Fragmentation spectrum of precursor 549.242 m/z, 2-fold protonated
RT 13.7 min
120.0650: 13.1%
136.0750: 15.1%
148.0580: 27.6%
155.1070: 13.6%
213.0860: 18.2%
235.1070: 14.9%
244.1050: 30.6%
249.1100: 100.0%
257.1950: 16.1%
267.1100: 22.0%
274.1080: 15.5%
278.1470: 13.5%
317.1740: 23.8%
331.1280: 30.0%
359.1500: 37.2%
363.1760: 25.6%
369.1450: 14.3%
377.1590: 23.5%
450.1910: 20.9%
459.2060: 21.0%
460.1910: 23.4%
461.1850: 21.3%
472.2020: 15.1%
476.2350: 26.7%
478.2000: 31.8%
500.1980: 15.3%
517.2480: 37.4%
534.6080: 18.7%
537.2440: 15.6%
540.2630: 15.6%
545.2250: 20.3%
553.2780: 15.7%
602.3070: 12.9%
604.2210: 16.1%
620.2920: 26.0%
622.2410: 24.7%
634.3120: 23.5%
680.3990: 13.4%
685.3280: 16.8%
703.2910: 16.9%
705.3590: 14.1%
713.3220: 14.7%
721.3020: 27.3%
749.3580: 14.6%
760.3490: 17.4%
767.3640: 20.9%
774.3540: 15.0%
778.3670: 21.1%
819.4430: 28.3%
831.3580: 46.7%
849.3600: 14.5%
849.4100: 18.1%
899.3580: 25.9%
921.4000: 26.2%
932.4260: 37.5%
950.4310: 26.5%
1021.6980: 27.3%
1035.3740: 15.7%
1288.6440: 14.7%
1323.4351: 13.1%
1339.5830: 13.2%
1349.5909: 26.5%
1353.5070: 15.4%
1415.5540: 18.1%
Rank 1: SAGDFGSVGATE
Posterior probability: 99%
Explained intensity: 45% | Source protein: Transferrin receptor protein 1 (TFRC, P02786) | Precursor neutral mass: 1096.469 Da
Peak assignments:
m/z 148.0580: y1
m/z 249.1100: y2
m/z 377.1590: y4
m/z 476.2350: y5
m/z 620.2920: y7
m/z 767.3640: y8
m/z 331.1280: b4
m/z 478.2000: b5
m/z 622.2410: b7
m/z 721.3020: b8
m/z 778.3670: b9
m/z 849.3600: b10
m/z 950.4310: b11
m/z 359.1500: y4-H2O
m/z 749.3580: y8-H2O
m/z 921.4000: y10-H2O
m/z 460.1910: b5-H2O
m/z 604.2210: b7-H2O
m/z 703.2910: b8-H2O
m/z 760.3490: b9-H2O
m/z 831.3580: b10-H2O
m/z 932.4260: b11-H2O

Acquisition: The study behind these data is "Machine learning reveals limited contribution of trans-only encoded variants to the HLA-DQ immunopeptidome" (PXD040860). Species: Homo sapiens. Digestion enzyme: none used. The instrument used was TripleTOF 5600.